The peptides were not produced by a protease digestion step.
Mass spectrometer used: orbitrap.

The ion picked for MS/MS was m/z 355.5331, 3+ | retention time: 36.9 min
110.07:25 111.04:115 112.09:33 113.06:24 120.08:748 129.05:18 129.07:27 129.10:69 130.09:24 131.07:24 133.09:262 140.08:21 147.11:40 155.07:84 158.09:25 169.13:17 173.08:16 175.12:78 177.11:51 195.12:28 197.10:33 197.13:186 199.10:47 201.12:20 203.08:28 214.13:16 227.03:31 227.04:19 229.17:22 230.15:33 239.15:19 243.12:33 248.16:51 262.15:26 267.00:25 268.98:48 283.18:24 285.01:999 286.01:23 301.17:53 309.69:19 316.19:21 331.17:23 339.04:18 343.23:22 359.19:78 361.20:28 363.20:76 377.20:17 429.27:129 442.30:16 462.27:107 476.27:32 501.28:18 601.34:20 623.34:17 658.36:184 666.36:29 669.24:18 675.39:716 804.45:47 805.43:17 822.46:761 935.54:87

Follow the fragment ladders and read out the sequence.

The neutral mass of the precursor (m/z 355.5331, 3+) is 1063.577 Da.

From the C-terminus, the y series, with water plus one proton (19.018) as its origin:
y1 175.12: +156.10 = R
y2 262.15: +87.03 = S
y3 363.20: +101.05 = T
y4 462.27: +99.07 = V
y6 675.39: +213.12 = tentatively G + R, or N + V, order unknown
y7 822.46: +147.07 = F
y8 935.54: +113.08 = L/I
Spacing between the final y ion and MH+: 129.04 = E

Sequence with mass gaps: ELF<213.12>VTSR. Leu and Ile weigh the same, so both are written L.

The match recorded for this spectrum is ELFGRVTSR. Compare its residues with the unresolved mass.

213.12 Da is GR, whose residues add up to 213.123.
Total: 1063.577 Da calculated, 1063.577 Da from the precursor.

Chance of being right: 0.99
Fragment annotation:
112.09	Imm-R-NH3
120.08	Imm-F
158.09	y1-NH3
175.12	y1
201.12	VT internal
214.13	GR internal
262.15	y2
301.17	y5-NH3++
309.69	y5++
361.20	FGR internal
363.20	y3
462.27	y4
601.34	y5-NH3
658.36	y6-NH3
675.39	y6
804.45	y7-H2O
805.43	y7-NH3
822.46	y7
935.54	y8
Likely co-fragmented peptide: KTIVFVETK/3 at m/z 355.55, with y1 147.11, b2 230.15, y2 248.16, b3 343.23, y3 377.20, b4 442.30, y4 476.27, y5 623.34